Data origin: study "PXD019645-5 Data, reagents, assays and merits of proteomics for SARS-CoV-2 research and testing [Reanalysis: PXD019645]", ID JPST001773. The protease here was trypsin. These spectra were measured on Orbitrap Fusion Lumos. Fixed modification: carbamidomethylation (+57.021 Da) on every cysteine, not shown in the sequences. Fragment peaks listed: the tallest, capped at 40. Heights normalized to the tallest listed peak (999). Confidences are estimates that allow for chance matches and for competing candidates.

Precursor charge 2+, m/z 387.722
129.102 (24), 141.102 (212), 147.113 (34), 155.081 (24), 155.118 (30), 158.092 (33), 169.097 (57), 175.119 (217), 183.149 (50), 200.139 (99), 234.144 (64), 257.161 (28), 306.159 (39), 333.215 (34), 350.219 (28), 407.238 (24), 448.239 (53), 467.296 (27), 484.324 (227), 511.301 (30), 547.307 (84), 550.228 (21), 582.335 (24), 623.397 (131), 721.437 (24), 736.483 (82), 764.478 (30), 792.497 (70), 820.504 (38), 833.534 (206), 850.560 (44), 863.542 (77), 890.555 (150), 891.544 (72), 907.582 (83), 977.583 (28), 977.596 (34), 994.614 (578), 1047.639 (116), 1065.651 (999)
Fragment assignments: {"147.113": "y1", "234.144": "y2", "333.215": "y3", "448.239": "y4", "547.307": "y5", "129.102": "y1-H2O", "200.139": "a2"}
Proposed sequence: NIVDVSK
ID confidence: high, 90%
Modifications: none; Molecular formula: C33H59N9O12; Theoretical neutral mass: 773.4283 Da